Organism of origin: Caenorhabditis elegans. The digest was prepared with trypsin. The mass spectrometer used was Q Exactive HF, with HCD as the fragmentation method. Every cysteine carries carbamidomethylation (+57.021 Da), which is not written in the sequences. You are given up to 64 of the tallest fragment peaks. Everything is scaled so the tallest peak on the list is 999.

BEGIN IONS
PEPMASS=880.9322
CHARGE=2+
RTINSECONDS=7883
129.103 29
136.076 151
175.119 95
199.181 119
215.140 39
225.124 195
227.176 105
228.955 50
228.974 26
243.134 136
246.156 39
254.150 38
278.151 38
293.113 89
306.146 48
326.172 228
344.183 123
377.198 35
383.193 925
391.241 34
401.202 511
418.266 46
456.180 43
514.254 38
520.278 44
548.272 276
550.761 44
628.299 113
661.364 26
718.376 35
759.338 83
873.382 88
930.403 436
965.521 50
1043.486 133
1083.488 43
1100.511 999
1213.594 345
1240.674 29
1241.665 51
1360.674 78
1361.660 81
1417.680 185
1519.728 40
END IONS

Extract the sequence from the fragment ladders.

Neutral mass 1759.850 Da (precursor m/z 880.9322, 2+).

y fragments, read from the C-terminus, starting with one water and one proton (19.018):
y1 175.119: +156.101 = R
y2 246.156: +71.037 = A
y3 377.198: +131.042 = M
y4 514.254: +137.056 = H
y ion 628.299: +114.045 = a mass that would fit N, or G + G
y ion 759.338: +131.039 = M
y ion 873.382: +114.044 = N
y ion 930.403: +57.021 = G
y ion 1043.486: +113.083 = L/I
y ion 1100.511: +57.025 = G
y ion 1213.594: +113.083 = L/I
y ion 1360.674: +147.080 = F
y ion 1417.680: +57.006 = G
Final y -> MH+: 343.18 = a gap, not read here

Start at 1.007 (a proton) and follow the b series from the N-terminus:
b2 243.134: +242.127 = possibly E + L/I, or K + N
b3 344.183: +101.049 = T
b4 401.202: +57.019 = G
b5 548.272: +147.070 = F
b6 661.364: +113.092 = L/I
b7 718.376: +57.012 = G

Reading, N- to C-terminus: [242.127 Da]TGFLGLGNM[114.045 Da]HMAR (unresolved stretches are given as masses). Mass does not tell L from I, so L stands for either.

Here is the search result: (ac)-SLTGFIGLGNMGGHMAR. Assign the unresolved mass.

The gap of 242.127 is (ac)-SL, calculated 242.127.
The gap of 114.045 is GG, calculated 114.043.
Calculated mass 1759.850 Da; observed 1759.850 Da.

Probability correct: 99%
Peak identities: y1 at 175.119 | a2 at 215.140 | b2-H2O at 225.124 | b2 at 243.134 | y2 at 246.156 | internal TGF at 306.146 | b3-H2O at 326.172 | b3 at 344.183 | y3 at 377.198 | b4-H2O at 383.193 | b4 at 401.202 | y4 at 514.254 | a5 at 520.278 | b5 at 548.272 | y11²⁺ at 550.761 | y6 at 628.299 | b6 at 661.364 | b7 at 718.376 | y7 at 759.338 | y8 at 873.382 | y9 at 930.403 | y10 at 1043.486 | y11-NH3 at 1083.488 | y11 at 1100.511 | y12 at 1213.594 | y13 at 1360.674 | y14 at 1417.680